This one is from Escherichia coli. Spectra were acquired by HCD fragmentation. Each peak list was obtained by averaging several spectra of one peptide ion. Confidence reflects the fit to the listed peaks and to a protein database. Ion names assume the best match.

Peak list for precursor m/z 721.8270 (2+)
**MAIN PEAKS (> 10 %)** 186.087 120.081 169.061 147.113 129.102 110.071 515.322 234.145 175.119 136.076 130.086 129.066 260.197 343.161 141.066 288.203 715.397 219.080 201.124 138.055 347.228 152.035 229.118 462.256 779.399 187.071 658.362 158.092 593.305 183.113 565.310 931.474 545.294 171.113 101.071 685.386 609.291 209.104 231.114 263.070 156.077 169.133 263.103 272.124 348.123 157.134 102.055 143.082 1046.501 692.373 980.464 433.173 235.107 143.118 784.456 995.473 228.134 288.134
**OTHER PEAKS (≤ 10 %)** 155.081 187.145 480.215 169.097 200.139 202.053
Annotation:
y1	147.113
y2	234.145
y3	347.228
y4	462.256
y5	609.291
y7	779.399
y9	995.473
b2	186.087
y1-H2O	129.102
y1-NH3	130.086
y5-CH4SO	545.294
y7-CH4SO	715.397
y9-CH4SO	931.474
y10-CH4SO	1046.501
b2-NH3	169.061
a2	158.092
internal-GLM[Oxidation]D	433.173
imm(Q)	101.071
imm(E)	102.055
imm(F)	120.081
Match: GQFDSEGLM[Oxidation]DLSK, 0.99
Mods: oxidation on M9
Formula: C60H95N15O24S
Calculated monoisotopic mass: 1441.6395 Da
Residues the ladder does not order: G1-Q2, F3-D4, S5-E6, G7-L8